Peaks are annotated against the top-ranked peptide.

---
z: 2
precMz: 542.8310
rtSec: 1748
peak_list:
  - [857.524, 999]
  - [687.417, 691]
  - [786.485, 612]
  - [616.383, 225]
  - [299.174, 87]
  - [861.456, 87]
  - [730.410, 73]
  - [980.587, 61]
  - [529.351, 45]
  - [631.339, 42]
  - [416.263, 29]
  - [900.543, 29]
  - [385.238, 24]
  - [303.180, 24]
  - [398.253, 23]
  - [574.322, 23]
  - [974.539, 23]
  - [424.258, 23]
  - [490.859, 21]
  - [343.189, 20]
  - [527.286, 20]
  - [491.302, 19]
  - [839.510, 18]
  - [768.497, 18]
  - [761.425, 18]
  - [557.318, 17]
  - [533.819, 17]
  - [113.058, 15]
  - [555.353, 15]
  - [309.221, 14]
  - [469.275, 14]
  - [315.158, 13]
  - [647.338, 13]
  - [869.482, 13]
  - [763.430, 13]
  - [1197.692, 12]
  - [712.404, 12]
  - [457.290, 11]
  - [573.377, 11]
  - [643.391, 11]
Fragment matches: 303.180 -> y3; 416.263 -> y4; 529.351 -> y5; 616.383 -> y6; 687.417 -> y7; 786.485 -> y8; 857.524 -> y9; 299.174 -> b3; 469.275 -> b5; 398.253 -> y4-H2O; 385.238 -> y8-NH3 2+; 839.510 -> y9-H2O; 533.819 -> precursor-H2O 2+
Candidates:
#1 NIAVASIIAGR	very strong
Modifications: none
Formula: C47H85N15O14
Calculated mass: 1083.6400 Da
Mass error: +6.8 ppm
Bond coverage: 7 of 10
Measured neutral mass: 1083.647 Da
Stretches of unproven order: N1-I2, A9-R11

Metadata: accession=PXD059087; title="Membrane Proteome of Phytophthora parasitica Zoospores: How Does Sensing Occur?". The biological material was derived from Phytophthora nicotianae. Protease for the digest: trypsin. Recorded on timsTOF Pro.